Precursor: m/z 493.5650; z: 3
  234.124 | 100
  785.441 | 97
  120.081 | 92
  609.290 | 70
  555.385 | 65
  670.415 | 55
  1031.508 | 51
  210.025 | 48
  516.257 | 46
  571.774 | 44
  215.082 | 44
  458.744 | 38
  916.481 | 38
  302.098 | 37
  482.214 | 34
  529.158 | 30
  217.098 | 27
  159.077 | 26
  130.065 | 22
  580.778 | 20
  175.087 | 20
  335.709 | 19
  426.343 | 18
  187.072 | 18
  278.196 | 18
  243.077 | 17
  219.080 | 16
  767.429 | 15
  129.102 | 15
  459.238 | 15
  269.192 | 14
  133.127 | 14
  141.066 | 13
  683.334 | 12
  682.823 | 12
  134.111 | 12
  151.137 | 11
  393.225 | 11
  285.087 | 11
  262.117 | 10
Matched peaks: {"151.137": "y1", "426.343": "y3", "555.385": "y4", "278.196": "y4²⁺", "670.415": "y5", "335.709": "y5²⁺", "785.441": "y6", "393.225": "y6²⁺", "916.481": "y7", "458.744": "y7²⁺", "1031.508": "y8", "516.257": "y8²⁺", "580.778": "y9²⁺", "609.290": "y10²⁺", "682.823": "y11²⁺", "262.117": "b2", "133.127": "y1-H2O", "134.111": "y1-NH3", "269.192": "y4-H2O²⁺", "767.429": "y6-H2O", "571.774": "y9-H2O²⁺", "234.124": "a2", "159.077": "internal-GE-CO", "187.072": "internal-GE", "302.098": "internal-GED", "120.081": "immonium F"}
Peptide call: NFGEDMDDER(+6.02)LK(+4.03)
Match confidence: near certain, 99%
PTMs: a heavy SILAC label on R10 and a SILAC label on K12 | Formula: C54[13C]6H89[2H]4N17O24S | Monoisotopic mass: 1477.6752 Da | Share of listed intensity explained: 75% | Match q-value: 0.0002

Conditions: Source organism: Homo sapiens. The sample: strain: HEK293T; material: cells; extract: FLAG pull-down of PP7-tagged RNA. Proteins were digested with trypsin. These are HCD spectra acquired on Orbitrap Fusion.